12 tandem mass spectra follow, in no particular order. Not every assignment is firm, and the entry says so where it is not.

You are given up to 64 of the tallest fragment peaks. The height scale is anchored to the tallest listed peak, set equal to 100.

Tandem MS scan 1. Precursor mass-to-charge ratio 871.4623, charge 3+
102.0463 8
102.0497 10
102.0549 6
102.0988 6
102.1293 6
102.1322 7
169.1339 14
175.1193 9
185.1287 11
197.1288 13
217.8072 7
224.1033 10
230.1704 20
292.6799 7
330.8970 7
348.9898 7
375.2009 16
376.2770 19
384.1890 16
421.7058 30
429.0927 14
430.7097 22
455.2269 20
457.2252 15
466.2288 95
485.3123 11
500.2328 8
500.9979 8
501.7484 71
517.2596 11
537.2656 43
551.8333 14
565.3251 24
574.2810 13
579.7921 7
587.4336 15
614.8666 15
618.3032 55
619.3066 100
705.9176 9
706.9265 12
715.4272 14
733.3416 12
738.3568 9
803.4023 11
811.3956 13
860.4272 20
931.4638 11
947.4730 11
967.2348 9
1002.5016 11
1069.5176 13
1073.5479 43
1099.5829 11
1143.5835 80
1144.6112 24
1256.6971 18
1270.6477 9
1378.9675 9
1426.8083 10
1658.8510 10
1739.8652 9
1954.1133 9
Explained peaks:
b4	619.31
y10	1143.58
y5	618.30
b10	1073.55
int PSGAAA	455.23
b7	860.43
y11	1256.70
y6	733.34
y4	517.26
y8	947.47
b9	1002.50
b6	803.40
b8	931.46
y13	1426.81
y1	175.12
y4-17	500.23
Top hit: [TMT6plex]-NSGMPSGAAAIAVLPVTLDTPMNR (very likely, 90%)
PTMs: a TMT 6/10/11-plex tag on the N-terminus
Source protein: Dihydropteridine reductase (Qdpr, P11348)

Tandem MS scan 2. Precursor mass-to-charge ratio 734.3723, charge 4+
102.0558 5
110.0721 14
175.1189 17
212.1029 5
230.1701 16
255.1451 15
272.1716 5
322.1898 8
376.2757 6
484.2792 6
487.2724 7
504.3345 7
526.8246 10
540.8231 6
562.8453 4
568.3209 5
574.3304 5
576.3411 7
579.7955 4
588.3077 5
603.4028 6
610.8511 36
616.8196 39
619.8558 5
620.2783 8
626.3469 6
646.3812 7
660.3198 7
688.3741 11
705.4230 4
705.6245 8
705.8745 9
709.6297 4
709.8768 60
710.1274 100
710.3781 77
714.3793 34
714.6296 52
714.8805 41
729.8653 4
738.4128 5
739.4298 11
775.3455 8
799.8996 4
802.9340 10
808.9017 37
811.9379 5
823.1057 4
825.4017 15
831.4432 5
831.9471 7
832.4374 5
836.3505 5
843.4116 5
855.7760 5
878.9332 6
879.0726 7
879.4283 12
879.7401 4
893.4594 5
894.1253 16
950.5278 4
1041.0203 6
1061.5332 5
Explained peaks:
precursor-98^4 isotope	710.13
precursor-98^4 2nd isotope	710.38
precursor-98^4	709.88
y12^2	616.82
y16^2	808.90
b10-98^2	610.85
y1	175.12
cleaved tag	230.17
y2-17	255.15
y8	825.40
b5-17	739.43
b14-98^2	802.93
b4^2	322.19
b3	487.27
b15-98^2 isotope	831.95
b9^2	576.34
b8^2	540.82
y21-98^2	1041.02
y18-98^2	878.93
b4-17	626.35
b7^2	484.28
y2	272.17
b14-17^2	843.41
imm E	102.06
y10-17	1061.53
b15-98^2	831.44
y6	568.32
b13-98^2	738.41
y11^2	588.31
y16-18^2	799.90
precursor-18^4	729.87
y11-17^2	579.80
b7-17	950.53
Top hit: [TMT6plex]-AADRLPNLAS[Phospho]PSAEGPPRPC[Carbamidomethyl]PGAAPR (near certain, 98%)
PTMs: a TMT 6/10/11-plex tag on the N-terminus, phosphorylation on S10 and carbamidomethylation on C20
Source protein: Target of myb1 homolog (Chicken) (Tom1, Q5XI21)

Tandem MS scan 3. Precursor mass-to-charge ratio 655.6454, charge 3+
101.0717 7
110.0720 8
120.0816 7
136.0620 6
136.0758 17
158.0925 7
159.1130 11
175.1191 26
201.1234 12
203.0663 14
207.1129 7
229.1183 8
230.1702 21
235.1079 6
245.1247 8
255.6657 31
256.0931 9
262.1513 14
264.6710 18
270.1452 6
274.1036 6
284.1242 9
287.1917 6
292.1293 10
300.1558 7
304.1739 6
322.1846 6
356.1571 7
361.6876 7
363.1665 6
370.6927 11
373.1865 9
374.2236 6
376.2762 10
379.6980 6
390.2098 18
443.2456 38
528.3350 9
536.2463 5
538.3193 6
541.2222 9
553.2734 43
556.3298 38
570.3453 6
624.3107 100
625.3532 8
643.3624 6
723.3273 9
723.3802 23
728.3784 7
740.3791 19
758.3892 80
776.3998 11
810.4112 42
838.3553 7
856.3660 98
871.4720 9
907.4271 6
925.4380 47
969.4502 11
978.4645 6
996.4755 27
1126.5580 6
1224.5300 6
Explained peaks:
y5	624.31
b6	856.37
b6-98	758.39
y8	925.44
y4	553.27
y7	810.41
b4-98	556.33
b3-98	443.25
y9	996.48
y1	175.12
y6	723.38
cleaved tag	230.17
y3	390.21
imm Y	136.08
int SD	203.07
y2	262.15
int IS	201.12
b7	969.45
int YQ	292.13
b7-98	871.47
b3	541.22
int ADS-18	256.09
y3-17	373.19
b5-18	723.33
int DL	229.12
y2-17	245.12
y1-17	158.09
int AY-28	207.11
imm Q	101.07
b6-18	838.36
int DLA	300.16
b2	374.22
b5-98	643.36
y9-18	978.46
y8-18	907.43
int ADS	274.10
b10-18	1224.53
int AYQ	363.17
b1	287.19
int AY	235.11
y4-17	536.25
Top hit: [TMT6plex]-GSS[Phospho]ISDLADSVAYQSR (very likely, 95%)
PTMs: a TMT 6/10/11-plex tag on the N-terminus and phosphorylation on S3

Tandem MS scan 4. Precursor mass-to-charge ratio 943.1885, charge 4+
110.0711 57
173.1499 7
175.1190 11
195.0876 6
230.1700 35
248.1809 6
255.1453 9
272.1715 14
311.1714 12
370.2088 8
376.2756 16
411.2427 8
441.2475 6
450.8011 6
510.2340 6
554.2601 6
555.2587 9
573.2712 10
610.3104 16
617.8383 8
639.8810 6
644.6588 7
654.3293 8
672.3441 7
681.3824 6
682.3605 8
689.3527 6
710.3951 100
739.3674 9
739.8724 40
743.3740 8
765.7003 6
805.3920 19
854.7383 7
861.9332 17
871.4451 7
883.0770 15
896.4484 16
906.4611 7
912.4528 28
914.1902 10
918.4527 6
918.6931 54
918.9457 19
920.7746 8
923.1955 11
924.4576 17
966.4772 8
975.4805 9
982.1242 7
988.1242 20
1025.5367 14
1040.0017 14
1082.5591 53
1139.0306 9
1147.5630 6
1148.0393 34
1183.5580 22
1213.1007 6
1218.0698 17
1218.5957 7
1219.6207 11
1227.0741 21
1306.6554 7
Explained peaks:
y6	710.40
imm H	110.07
precursor-98^4	918.69
y10	1082.56
b9^2	739.87
cleaved tag	230.17
b17-98^2	1148.04
y8	912.45
b18-98^2	1183.56
b19-98^2	1227.07
precursor-98^4 isotope	918.95
b10^2	805.39
b11^2	861.93
y11^2	610.31
b12-98^2	896.45
b15-98^2	1040.00
y9	1025.54
y2	272.17
y1	175.12
y11	1219.62
b14-98^2	975.48
y2-17	255.15
b8^2	682.36
b7^2	617.84
y12	1306.66
int HG	195.09
y13^2	689.35
Top hit: [TMT6plex]-STSENK[TMT6plex]EEDMLS[Phospho]GTETDASHGLSDPNLNPR (likely, 75%) or [TMT6plex]-STSENK[TMT6plex]EEDMLSGT[Phospho]ETDASHGLSDPNLNPR (long shot, 20%)
These differ only in where the modification sits.
Source protein: Leucine rich repeat containing 47 (Lrrc47, F1LT49)

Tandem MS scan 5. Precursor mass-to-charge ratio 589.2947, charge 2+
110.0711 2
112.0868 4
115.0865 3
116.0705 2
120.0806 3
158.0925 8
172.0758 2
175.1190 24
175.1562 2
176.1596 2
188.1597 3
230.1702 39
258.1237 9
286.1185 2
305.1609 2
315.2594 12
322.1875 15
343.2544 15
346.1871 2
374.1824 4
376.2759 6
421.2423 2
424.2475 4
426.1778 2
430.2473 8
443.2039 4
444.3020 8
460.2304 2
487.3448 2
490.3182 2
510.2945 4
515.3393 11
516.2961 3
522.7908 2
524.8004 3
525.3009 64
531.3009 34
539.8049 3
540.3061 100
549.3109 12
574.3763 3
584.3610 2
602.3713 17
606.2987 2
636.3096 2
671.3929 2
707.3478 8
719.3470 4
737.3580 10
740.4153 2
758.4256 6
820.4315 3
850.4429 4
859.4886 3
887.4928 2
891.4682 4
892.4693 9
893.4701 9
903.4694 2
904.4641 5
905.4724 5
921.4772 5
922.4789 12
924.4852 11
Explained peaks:
precursor-98^2	540.31
cleaved tag	230.17
y1	175.12
b4	602.37
b1	343.25
y2	322.19
a1	315.26
b3	515.34
y7-98	737.36
b2	444.30
y1-17	158.09
b6-98	758.43
imm R-17	112.09
a4	574.38
imm F	120.08
y6-98	636.31
y2-17	305.16
b5-18	671.39
a3	487.34
b4-18	584.36
Top hit: [TMT6plex]-ITASSS[Phospho]FR (toss-up, 60%) or [TMT6plex]-ITASS[Phospho]SFR (long shot, 30%) or [TMT6plex]-ITAS[Phospho]SSFR (long shot, 5%)
These differ only in where the modification sits.
Source protein: Endophilin-A2 (Sh3gl1, O35964)

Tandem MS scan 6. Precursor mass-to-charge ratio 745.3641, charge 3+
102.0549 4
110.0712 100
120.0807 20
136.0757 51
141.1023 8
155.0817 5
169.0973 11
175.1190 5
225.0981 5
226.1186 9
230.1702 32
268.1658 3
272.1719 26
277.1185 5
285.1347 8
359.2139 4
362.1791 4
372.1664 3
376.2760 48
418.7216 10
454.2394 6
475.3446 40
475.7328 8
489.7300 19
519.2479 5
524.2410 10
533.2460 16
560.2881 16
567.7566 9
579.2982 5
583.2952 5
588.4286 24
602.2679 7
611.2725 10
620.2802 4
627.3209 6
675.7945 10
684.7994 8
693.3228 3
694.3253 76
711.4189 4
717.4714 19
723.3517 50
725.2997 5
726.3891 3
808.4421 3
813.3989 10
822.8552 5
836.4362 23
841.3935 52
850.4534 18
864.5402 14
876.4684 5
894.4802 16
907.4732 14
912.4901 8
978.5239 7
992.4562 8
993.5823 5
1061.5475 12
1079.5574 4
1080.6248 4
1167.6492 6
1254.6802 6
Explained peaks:
imm Y	136.08
b5	723.35
cleaved tag	230.17
y2	272.17
b6	836.44
y9-98	894.48
b4	560.29
b7	907.47
b9-18	1061.55
y9	992.46
y6-98	627.32
y1	175.12
y6	725.30
b9	1079.56
imm E	102.05
y11-17^2	620.28
y7-98	726.39
a6	808.44
int PAV	268.17
Top hit: [TMT6plex]-GSEGYLAATYPAVGQTS[Phospho]PR (very likely, 85%) or [TMT6plex]-GSEGYLAATYPAVGQT[Phospho]SPR (long shot, 10%)
These differ only in where the modification sits.
PTMs: a TMT 6/10/11-plex tag on the N-terminus and phosphorylation on S17
Source protein: Neurofibromin (Nf1, P97526)

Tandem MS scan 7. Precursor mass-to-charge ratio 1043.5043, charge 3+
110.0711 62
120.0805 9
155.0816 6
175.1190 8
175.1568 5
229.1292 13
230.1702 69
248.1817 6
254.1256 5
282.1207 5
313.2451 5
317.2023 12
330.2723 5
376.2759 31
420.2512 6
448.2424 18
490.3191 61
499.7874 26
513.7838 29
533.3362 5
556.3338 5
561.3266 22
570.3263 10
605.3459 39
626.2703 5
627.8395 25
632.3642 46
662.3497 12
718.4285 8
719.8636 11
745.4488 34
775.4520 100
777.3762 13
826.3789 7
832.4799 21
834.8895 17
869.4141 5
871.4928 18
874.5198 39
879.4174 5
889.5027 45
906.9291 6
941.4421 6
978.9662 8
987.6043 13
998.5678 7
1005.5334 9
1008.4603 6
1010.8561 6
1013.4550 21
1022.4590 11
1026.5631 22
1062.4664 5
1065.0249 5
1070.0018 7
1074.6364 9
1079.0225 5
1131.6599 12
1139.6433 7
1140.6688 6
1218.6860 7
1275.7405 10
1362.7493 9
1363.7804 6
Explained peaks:
y5	775.45
cleaved tag	230.17
imm H	110.07
y2	490.32
b4	632.36
b7	889.50
y6	874.52
y3	605.35
b5	745.45
y1	376.28
b8^2	513.78
b10^2	627.84
b8	1026.56
b3	561.33
b6	832.48
b2	448.24
b7-18	871.49
b14-98^2	834.89
y7	987.60
b13-98^2	777.38
y9	1131.66
b1	317.20
b11-98^2	662.35
b19-98^2	1022.46
b12-98^2	719.86
b9^2	570.33
y12	1362.75
y8	1074.64
y4	718.43
a8	998.57
b9	1139.64
y10	1218.69
a2	420.25
a3	533.34
int SGH	282.12
Top hit: [TMT6plex]-SMLAISGHLDS[Phospho]DDDSGSGSLVGIDNK[TMT6plex] (near certain, 99%)
PTMs: a TMT 6/10/11-plex tag on the N-terminus, phosphorylation on S11 and a TMT 6/10/11-plex tag on K26
Source protein: TSC22 domain family protein 4 (Tsc22d4, Q3B8N7)

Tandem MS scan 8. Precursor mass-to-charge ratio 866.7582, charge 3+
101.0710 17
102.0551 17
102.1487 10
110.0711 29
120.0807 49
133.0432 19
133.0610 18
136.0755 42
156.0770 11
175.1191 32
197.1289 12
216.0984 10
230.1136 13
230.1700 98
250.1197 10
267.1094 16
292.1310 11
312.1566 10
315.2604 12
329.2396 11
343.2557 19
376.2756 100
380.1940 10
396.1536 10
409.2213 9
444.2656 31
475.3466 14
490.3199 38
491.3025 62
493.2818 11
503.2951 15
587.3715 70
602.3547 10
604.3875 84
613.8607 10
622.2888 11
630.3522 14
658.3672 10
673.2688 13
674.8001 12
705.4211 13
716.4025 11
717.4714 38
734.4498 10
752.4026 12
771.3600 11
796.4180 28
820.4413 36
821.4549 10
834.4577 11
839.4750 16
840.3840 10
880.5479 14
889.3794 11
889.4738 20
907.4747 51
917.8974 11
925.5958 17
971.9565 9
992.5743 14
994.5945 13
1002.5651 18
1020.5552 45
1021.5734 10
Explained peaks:
y1	376.28
cleaved tag	230.17
y3	604.39
y2	491.30
b6	907.47
imm F	120.08
b7	1020.56
imm Y	136.08
b2	490.32
y4	717.47
b5	820.44
b6-18	889.47
imm C(cam)	133.04
b1	343.26
imm E	102.06
imm Q	101.07
b4	705.42
a1	315.26
int SQ	216.10
Top hit: [TMT6plex]-IFSQDSLC[Carbamidomethyl]S[Phospho]QENYIIDK[TMT6plex] (near certain, 98%)
PTMs: a TMT 6/10/11-plex tag on the N-terminus, carbamidomethylation on C8, phosphorylation on S9 and a TMT 6/10/11-plex tag on K17
Source protein: R3H domain containing 1 (R3hdm1, F1LNT3)

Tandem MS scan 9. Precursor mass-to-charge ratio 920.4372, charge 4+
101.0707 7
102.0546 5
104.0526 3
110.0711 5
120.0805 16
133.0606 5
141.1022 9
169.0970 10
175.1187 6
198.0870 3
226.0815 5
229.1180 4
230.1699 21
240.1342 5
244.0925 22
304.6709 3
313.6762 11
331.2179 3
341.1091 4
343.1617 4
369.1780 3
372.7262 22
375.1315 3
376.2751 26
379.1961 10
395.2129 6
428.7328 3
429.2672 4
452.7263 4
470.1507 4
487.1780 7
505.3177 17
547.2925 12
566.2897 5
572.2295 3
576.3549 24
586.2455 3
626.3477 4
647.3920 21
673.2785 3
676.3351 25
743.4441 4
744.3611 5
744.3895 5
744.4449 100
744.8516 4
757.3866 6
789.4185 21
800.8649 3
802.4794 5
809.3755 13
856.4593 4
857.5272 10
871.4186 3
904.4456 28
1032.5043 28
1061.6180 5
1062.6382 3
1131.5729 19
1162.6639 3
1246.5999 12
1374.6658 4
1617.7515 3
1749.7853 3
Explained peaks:
y5	744.44
b7	1032.50
b6	904.45
y1	376.28
b4	676.34
y3	576.35
y5^2	372.73
int DQ	244.09
y4	647.39
cleaved tag	230.17
b5	789.42
b8	1131.57
y2	505.32
imm F	120.08
b3	547.29
b9	1246.60
y6	857.53
int PA	169.10
int PA-28	141.10
int DQNE	487.18
imm Q	101.07
y8	1061.62
imm E	102.05
int PAA	240.13
y6^2	429.27
int LD	229.12
int DQV	343.16
b10	1374.67
imm M	104.05
b1	331.22
y9	1162.66
b12	1617.75
int NEM	375.13
int PAAE	369.18
Top hit: [TMT6plex]-TTDELDQVDQNEMVS[Phospho]ASESQTGFLPAAEK[TMT6plex] (long shot, 35%) or [TMT6plex]-TTDELDQVDQNEMVSAS[Phospho]ESQTGFLPAAEK[TMT6plex] (long shot, 35%) or [TMT6plex]-TTDELDQVDQNEMVSASES[Phospho]QTGFLPAAEK[TMT6plex] (long shot, 30%)
These differ only in where the modification sits.
Source protein: High affinity cationic amino acid transporter 1 (Slc7a1, P30823)

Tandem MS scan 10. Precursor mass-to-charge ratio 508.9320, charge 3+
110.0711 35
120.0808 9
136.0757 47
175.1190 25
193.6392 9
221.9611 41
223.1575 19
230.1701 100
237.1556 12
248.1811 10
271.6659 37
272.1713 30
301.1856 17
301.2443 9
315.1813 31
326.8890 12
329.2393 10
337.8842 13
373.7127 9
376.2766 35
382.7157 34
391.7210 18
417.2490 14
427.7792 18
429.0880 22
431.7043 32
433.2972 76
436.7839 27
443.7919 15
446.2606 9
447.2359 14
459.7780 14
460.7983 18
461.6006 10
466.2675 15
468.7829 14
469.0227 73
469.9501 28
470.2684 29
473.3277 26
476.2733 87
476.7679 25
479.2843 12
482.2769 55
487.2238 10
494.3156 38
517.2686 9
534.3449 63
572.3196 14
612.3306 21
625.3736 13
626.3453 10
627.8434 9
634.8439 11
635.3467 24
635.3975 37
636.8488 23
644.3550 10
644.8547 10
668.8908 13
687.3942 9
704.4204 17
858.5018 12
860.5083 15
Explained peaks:
cleaved tag	230.17
precursor-98^3	476.27
y2	433.30
y3	534.34
imm Y	136.08
y4	635.40
b3-98^2	271.67
y1	376.28
b4-98^2	315.18
b6-98^2	447.24
b2^2	237.16
b6-18^2	487.22
b1^2	193.64
Top hit: [TMT6plex]-RSS[Phospho]SYTTGK[TMT6plex] (very likely, 90%) or [TMT6plex]-RS[Phospho]SSYTTGK[TMT6plex] (long shot, 5%)
These differ only in where the modification sits.
PTMs: a TMT 6/10/11-plex tag on the N-terminus, phosphorylation on S3 and a TMT 6/10/11-plex tag on K9

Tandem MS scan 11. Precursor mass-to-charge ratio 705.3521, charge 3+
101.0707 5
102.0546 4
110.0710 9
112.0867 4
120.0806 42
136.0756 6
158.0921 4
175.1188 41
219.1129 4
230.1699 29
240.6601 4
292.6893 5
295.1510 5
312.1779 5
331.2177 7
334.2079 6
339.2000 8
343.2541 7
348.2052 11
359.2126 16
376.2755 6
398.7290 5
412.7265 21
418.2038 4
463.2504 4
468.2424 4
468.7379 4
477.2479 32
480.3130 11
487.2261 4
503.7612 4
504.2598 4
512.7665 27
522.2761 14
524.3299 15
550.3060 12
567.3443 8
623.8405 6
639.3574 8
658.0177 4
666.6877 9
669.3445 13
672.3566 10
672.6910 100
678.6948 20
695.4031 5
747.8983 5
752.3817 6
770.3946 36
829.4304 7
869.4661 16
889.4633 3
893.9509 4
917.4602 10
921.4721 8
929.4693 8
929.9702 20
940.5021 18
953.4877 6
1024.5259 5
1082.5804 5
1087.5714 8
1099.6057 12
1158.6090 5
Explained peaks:
precursor-98^3	672.69
imm F	120.08
y1	175.12
b4	770.39
cleaved tag	230.17
b1	359.21
b2	522.28
b3	669.34
y8-98^2	550.31
y8-98	1099.61
b5	917.46
b12-98^2	921.47
a1	331.22
y12-98^2	829.43
y9-98^2	623.84
imm Y	136.08
b4-18	752.38
y11-98^2	747.90
imm Q	101.07
b2-18	504.26
y3	418.20
y1-17	158.09
imm R-17	112.09
imm E	102.05
y4-98	487.23
a5	889.46
Top hit: [TMT6plex]-EYFTFPASK[TMT6plex]S[Phospho]QDR (very likely, 85%) or [TMT6plex]-EYFTFPAS[Phospho]K[TMT6plex]SQDR (long shot, 15%)
These differ only in where the modification sits.
PTMs: a TMT 6/10/11-plex tag on the N-terminus, a TMT 6/10/11-plex tag on K9 and phosphorylation on S10

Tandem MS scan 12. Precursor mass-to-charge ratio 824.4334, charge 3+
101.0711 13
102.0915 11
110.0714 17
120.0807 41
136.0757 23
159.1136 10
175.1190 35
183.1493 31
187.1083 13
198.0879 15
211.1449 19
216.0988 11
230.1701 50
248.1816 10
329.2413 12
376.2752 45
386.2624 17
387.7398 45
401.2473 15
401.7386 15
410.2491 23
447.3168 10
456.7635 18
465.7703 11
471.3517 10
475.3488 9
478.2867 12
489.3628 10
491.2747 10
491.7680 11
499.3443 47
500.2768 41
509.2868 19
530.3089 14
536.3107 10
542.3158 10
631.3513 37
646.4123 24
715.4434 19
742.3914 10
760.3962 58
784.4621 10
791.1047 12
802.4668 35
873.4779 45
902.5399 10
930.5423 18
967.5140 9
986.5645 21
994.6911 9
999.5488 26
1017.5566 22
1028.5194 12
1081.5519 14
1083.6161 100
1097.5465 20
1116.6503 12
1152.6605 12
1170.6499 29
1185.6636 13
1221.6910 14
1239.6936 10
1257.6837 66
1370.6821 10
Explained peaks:
y9	1083.62
y11	1257.68
y6	760.40
cleaved tag	230.17
b3	499.34
y7	873.48
imm F	120.08
y5	631.35
b6-98	802.47
y1	175.12
int PL-28	183.15
y10	1170.65
b4	646.41
b8-98	1017.56
y8	986.56
b5-98	715.44
int PL	211.14
b2	386.26
int SQ-18	198.09
y4	530.31
int SV	187.11
imm Q	101.07
b1	329.24
int SQ	216.10
int SV-28	159.11
a3	471.35
y6-18	742.39
y9^2	542.32
Top hit: [TMT6plex]-VGIFS[Phospho]SQSVSSPLLETVQQR (very likely, 85%) or [TMT6plex]-VGIFSS[Phospho]QSVSSPLLETVQQR (long shot, 15%)
These differ only in where the modification sits.
PTMs: a TMT 6/10/11-plex tag on the N-terminus and phosphorylation on S5
Source protein: Serine/arginine repetitive matrix 2 (Srrm2, A0A8I6A2Y2)

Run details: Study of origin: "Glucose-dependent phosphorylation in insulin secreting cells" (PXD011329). The specimen is from Rattus norvegicus. Proteins were digested with trypsin. Run on LTQ Orbitrap Elite.